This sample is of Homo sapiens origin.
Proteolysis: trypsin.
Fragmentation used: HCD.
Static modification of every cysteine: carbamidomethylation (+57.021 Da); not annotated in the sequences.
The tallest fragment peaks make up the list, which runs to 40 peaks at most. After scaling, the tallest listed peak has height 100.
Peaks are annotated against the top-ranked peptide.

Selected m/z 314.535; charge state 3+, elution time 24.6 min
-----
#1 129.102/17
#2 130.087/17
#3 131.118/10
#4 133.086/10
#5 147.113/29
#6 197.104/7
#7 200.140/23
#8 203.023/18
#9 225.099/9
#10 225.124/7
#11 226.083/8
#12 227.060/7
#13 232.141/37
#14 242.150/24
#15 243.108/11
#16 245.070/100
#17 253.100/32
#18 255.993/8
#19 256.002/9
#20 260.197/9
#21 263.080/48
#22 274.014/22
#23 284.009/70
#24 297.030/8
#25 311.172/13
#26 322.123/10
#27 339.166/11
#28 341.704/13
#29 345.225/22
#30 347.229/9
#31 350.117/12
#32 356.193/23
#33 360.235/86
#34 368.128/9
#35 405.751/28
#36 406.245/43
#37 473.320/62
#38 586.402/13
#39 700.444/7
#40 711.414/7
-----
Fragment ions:
147.113,y1 +K
360.235,y3 +GR
473.320,y4 +I
586.402,y5 +I
700.444,y6 +N
242.150,b2 +LQ
356.193,b3 +N
129.102,y1-18
130.087,y1-17
406.245,y7-17(2+)
225.124,b2-17
339.166,b3-17
ID: LQNIIGRK
Conf.: confident
Modifications: none | Chemical formula: C41H76N14O11 | Monoisotopic mass: 940.5818 Da | Species: Homo sapiens | Precursor neutral mass: 940.583 Da | Order not shown by the fragments: L1-Q2, G6-R7